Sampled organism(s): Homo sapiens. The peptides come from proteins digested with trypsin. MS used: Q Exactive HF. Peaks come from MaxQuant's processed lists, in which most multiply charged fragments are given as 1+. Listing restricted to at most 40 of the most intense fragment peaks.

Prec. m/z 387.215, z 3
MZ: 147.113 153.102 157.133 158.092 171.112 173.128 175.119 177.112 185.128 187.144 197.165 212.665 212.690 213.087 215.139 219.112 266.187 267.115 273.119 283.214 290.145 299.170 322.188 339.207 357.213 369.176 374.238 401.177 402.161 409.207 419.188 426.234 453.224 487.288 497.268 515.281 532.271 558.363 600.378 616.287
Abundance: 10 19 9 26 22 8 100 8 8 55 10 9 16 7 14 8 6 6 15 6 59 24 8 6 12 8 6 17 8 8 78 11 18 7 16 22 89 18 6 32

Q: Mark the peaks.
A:
ion	m/z
y1-NH3	158.092
y1	175.119
y2-NH3	273.119
y2	290.145
b3	357.213
y3-H2O	401.177
y3-NH3	402.161
y3	419.188
a5	487.288
b5-H2O	497.268
b5	515.281
y4	532.271

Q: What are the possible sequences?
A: KLDASILEDR
Confidence: 99%
Could also be: none in contention

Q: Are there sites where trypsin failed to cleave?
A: Count: 1. Location: after K1.

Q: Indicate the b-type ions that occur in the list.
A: b3 and b5.

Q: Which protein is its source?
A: Zinc finger protein ubi-d4 (DPF2, Q92785), residues 196 to 205.